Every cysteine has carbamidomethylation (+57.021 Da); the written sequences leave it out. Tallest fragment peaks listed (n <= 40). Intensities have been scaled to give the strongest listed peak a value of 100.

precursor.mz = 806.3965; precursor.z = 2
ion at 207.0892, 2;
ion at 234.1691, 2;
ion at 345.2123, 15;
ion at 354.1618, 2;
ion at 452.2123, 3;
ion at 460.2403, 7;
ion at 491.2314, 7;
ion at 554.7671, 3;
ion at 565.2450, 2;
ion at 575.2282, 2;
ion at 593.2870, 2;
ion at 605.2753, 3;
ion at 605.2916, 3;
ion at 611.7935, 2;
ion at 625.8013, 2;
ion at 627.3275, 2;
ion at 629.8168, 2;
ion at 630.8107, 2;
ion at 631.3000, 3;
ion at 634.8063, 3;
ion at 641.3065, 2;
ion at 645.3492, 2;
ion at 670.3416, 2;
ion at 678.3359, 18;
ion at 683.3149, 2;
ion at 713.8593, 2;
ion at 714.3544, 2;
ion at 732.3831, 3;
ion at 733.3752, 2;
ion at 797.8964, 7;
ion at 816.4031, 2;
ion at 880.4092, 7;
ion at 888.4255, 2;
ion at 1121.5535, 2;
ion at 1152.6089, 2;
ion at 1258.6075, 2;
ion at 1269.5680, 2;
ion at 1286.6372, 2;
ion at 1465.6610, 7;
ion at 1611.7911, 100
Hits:
* GGAAPHGGGAFSGKDPTK | very strong
PTMs: none | Elemental formula: C69H106N22O23 | Calculated mass: 1610.7801 Da | Mass error: -1.0 ppm | Matched intensity: 36% | Cleavages seen: 10 of 17 | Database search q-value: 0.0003 | Protein's organism: Caulobacter vibrioides | Peptide ends: one end was not made by the enzyme
Identified fragments:
678.3359: y14++
345.2123: y3
797.8964: precursor-NH3++
460.2403: y4
880.4092: b11
1465.6610: b17
491.2314: b6
732.3831: y7
605.2753: b8
1258.6075: y13
629.8168: y13++
645.3492: y6
1121.5535: y12
714.3544: y15++ isotope
713.8593: y15++

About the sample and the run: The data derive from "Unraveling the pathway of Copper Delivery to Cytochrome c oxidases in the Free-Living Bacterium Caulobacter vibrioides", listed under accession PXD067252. Biological source: Caulobacter vibrioides NA1000. Sample conditions: strain: NA1000; material: whole cells. The digesting enzyme was trypsin. The data come from timsTOF Pro.